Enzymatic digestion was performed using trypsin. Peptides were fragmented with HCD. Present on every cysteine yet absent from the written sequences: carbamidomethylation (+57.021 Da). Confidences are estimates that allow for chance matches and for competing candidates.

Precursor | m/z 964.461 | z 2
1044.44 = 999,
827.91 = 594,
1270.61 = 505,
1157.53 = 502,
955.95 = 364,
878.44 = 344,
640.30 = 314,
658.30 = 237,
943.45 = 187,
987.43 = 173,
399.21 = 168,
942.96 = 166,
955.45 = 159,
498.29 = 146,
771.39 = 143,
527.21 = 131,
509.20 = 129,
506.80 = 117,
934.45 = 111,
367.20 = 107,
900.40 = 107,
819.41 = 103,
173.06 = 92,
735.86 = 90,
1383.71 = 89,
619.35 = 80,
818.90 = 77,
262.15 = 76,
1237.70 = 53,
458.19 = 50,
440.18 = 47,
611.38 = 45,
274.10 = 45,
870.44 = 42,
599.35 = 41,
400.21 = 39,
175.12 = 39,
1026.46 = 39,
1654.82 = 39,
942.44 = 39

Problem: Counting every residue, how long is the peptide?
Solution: A total of 18 residues.

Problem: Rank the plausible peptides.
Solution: [Carbamyl]-ETPSSILLGSNQGSDHSR, 99%

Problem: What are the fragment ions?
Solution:
175.12: y1 +R
262.15: y2 +S
399.21: y3 +H
900.40: y8
987.43: y9 +S
1044.44: y10 +G
1157.53: y11 +L
1383.71: y13 +IL
735.86: y14++ +S
1654.82: y16 +PS
827.91: y16++
878.44: y17++ +T
173.06: b1 +[Carbamyl]-E
274.10: b2 +T
458.19: b4 +PS
658.30: b6 +SI
771.39: b7 +L
818.90: y16-H2O++
819.41: y16-NH3++
440.18: b4-H2O
527.21: b5-H2O
640.30: b6-H2O
955.45: parent-H2O++
955.95: parent-NH3++
498.29: internal-PSSIL
611.38: internal-PSSILL

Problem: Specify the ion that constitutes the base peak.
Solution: The peak at m/z 1044.44 is y10: the last 10 residues (GSNQGSDHSR), charge 1+.

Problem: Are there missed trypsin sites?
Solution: None present.

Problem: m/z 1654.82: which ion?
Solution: m/z 1654.82 corresponds to y16, i.e. the last 16 residues (PSSILLGSNQGSDHSR), charge 1+.